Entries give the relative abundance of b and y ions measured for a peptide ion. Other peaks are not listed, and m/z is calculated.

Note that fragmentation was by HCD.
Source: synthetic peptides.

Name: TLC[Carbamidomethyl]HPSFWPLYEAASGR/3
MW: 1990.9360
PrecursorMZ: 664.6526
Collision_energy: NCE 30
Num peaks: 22
175.1190 70 y1+
215.1390 50 b2+
232.1404 50 y2+
319.1725 100 y3+
377.1799 10 y7++
390.2096 240 y4+
461.2467 509 y5+
482.2484 210 y9++
512.2286 100 b4+
515.2342 70 b8++
563.7606 230 b9++
575.2880 20 y10++
590.2892 509 y6+
609.2814 10 b5+
620.3026 10 b10++
696.3134 40 b6+
753.3526 999 y7+
843.3818 190 b7+
866.4366 260 y8+
963.4894 350 y9+
1029.4611 380 b8+
1239.5979 110 b10+

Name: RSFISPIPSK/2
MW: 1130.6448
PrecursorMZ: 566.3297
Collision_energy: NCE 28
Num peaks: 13
147.1128 140 y1+
234.1448 80 y2+
331.1976 849 y3+
344.6925 30 b6++
444.2816 10 y4+
504.2929 20 b4+
541.3344 20 y5+
591.3250 90 b5+
628.3665 20 y6+
688.3777 10 b6+
801.4617 999 b7+
975.5510 20 y9+
985.5466 70 b9+

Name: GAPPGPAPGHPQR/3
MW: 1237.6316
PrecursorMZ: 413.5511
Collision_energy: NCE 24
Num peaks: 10
200.6188 77 y3++
226.1186 77 b3+
323.1714 115 b4+
346.1854 154 y6++
400.2303 423 y3+
430.2303 154 y8++
458.7410 269 y9++
507.2674 999 y10++
555.7938 346 y11++
691.3634 231 y6+

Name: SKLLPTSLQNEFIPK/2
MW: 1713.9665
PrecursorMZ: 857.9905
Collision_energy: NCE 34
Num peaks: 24
147.1128 170 y1+
216.1343 619 b2+
244.1656 999 y2+
329.2183 649 b3+
357.2496 50 y3+
442.3024 470 b4+
504.3181 40 y4+
633.3607 30 y5+
637.3430 40 y11++
693.8850 10 y12++
727.4349 20 b7+
747.4036 50 y6+
840.5189 20 b8+
875.4622 40 y7+
968.5775 30 b9+
988.5462 20 y8+
1075.5782 50 y9+
1176.6259 50 y10+
1211.6631 80 b11+
1273.6787 490 y11+
1358.7314 70 b12+
1386.7627 60 y12+
1471.8156 40 b13+
1499.8468 10 y13+

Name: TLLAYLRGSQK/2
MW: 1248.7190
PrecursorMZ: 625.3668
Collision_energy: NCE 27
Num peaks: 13
147.1128 111 y1+
215.1390 999 b2+
328.2231 333 b3+
399.2602 111 b4+
461.7589 111 y8++
518.3009 999 y9++
574.8430 222 y10++
575.3260 222 y5+
688.4100 222 y6+
851.4734 555 y7+
922.5105 888 y8+
1035.5946 888 y9+
1103.6207 222 b10+

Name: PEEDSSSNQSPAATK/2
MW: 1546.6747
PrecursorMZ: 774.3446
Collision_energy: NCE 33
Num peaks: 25
147.1128 170 y1+
227.1026 919 b2+
248.1605 370 y2+
319.1976 230 y3+
356.1452 430 b3+
390.2347 70 y4+
471.1722 480 b4+
487.2875 999 y5+
558.2042 140 b5+
574.3195 450 y6+
645.2362 80 b6+
702.3781 110 y7+
732.2682 60 b7+
816.4210 180 y8+
846.3112 80 b8+
903.4531 330 y9+
974.3698 80 b9+
990.4850 410 y10+
1061.4017 140 b10+
1077.5171 410 y11+
1192.5441 380 y12+
1229.4917 40 b12+
1300.5288 50 b13+
1321.5867 619 y13+
1450.6293 280 y14+

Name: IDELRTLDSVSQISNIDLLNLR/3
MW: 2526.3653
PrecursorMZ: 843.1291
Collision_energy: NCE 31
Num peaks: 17
175.1190 184 y1+
402.2459 92 y3+
515.3300 92 y4+
571.8062 57 b10++
615.3223 92 b11++
628.4141 253 y5+
679.3515 80 b12++
743.4410 574 y6+
856.5251 241 y7+
956.5048 218 b8+
970.5680 241 y8+
1043.5367 218 b9+
1057.6000 999 y9+
1142.6052 276 b10+
1170.6841 218 y10+
1229.6372 184 b11+
1357.6958 287 b12+

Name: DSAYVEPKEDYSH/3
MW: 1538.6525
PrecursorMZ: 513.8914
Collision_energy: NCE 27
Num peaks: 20
156.0768 450 y1+
203.0663 320 b2+
243.1088 70 y2+
274.1034 80 b3+
389.6719 30 y6++
406.1721 70 y3+
437.1667 30 b4+
438.1983 579 y7++
502.7196 140 y8++
521.1990 20 y4+
536.2351 20 b5+
552.2538 559 y9++
633.7855 999 y10++
650.2416 60 y5+
669.3041 909 y11++
712.8201 60 y12++
778.3366 30 y6+
875.3893 350 y7+
1004.4319 60 y8+
1103.5004 30 y9+

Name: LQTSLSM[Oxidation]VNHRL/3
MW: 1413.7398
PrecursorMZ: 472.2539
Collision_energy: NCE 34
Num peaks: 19
213.1346 30 y3++
242.1499 679 b2+
288.2030 310 y2+
319.6903 70 y5++
343.1976 80 b3+
393.2080 160 y6++
425.2619 519 y3+
436.7240 749 y7++
493.2660 390 y8++
536.7820 310 y9++
539.3049 999 y4+
587.3058 420 y10++
638.3733 759 y5+
642.3299 100 b11++
651.3351 40 y11++
785.4087 230 y6+
872.4407 629 y7+
985.5248 110 y8+
1072.5568 80 y9+

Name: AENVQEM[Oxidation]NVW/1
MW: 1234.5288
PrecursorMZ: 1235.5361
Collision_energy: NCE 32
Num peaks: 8
201.0870 300 b2+
315.1299 999 b3+
414.1983 599 b4+
542.2569 240 b5+
671.2995 320 b6+
818.3349 130 b7+
932.3778 110 b8+
1031.4463 100 b9+

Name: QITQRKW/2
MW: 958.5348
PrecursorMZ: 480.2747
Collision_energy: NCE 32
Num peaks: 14
205.0972 80 y1+
242.1499 50 b2+
314.1823 20 b5++
333.1921 50 y2+
343.1976 10 b3+
359.7034 130 y5++
378.2298 130 b6++
416.2454 30 y6++
489.2932 100 y3+
617.3518 190 y4+
627.3573 40 b5+
718.3995 999 y5+
755.4523 40 b6+
831.4835 80 y6+

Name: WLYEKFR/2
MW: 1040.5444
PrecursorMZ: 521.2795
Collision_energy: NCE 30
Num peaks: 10
175.1190 40 y1+
300.1707 170 b2+
322.1874 50 y2+
371.6978 110 y5++
428.2398 110 y6++
450.2823 100 y3+
463.2340 20 b3+
579.3250 170 y4+
742.3882 999 y5+
855.4723 260 y6+

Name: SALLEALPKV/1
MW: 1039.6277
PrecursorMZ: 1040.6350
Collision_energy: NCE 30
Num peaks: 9
246.1812 100 y2+
272.1605 310 b3+
343.2340 979 y3+
385.2445 200 b4+
456.3181 250 y4+
514.2871 260 b5+
527.3552 160 y5+
585.3243 999 b6+
698.4083 260 b7+